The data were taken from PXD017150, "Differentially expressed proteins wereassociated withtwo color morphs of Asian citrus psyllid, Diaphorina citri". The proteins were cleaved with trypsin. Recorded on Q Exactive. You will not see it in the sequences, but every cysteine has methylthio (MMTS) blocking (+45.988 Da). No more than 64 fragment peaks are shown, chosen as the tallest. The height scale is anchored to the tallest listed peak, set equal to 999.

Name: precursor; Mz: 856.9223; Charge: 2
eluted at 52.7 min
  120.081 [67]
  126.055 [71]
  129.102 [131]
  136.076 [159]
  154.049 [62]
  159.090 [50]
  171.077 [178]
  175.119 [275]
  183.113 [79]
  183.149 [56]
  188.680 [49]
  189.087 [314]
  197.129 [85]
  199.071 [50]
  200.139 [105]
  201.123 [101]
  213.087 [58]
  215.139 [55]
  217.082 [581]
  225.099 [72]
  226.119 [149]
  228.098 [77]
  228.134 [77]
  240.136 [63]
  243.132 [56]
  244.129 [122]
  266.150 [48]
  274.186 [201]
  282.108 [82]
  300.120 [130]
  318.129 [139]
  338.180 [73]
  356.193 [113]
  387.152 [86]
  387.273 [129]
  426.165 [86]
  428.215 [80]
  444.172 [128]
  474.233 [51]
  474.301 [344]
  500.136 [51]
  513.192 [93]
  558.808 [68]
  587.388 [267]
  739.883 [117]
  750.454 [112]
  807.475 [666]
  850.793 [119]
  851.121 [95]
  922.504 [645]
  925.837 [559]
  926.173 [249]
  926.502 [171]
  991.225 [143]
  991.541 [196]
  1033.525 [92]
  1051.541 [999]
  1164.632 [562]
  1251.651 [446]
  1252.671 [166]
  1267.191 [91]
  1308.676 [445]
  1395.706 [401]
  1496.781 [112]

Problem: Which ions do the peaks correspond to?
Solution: 136.08 (Imm-Y); 175.12 (y(1)); 183.11 (int(SL-H2O)); 189.09 (a(2)); 199.07 (b(2)-H2O); 201.12 (int(SL)); 215.14 (int(LE-CO)); 217.08 (b(2)); 243.13 (int(LE)); 274.19 (y(2)); 300.12 (b(3)-H2O); 318.13 (b(3)); 387.15 (b(4)-H2O); 387.27 (y(3)); 444.17 (b(5)-H2O); 474.30 (y(4)); 587.39 (y(5)); 739.88 (y(14)-H2O 2+); 750.45 (y(6)); 807.48 (y(7)); 922.50 (y(8)); 1033.53 (y(9)-H2O); 1051.54 (y(9)); 1164.63 (y(10)); 1251.65 (y(11)); 1308.68 (y(12)); 1395.71 (y(13)); 1496.78 (y(14))

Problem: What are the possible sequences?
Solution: {"SETSGSLEDGYLSIVR": "firm"}

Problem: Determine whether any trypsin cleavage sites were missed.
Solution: There are none.

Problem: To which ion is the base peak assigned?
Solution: At m/z 1051.541: y(9), corresponding to the last 9 residues (EDGYLSIVR), charge 1+.

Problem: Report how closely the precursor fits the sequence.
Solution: Compared with the calculated m/z (856.9205), the error amounts to +2.1 ppm.

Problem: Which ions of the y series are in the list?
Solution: y1, y2, y3, y4, y5, y6, y7, y8, y9, y10, y11, y12, y13 and y14.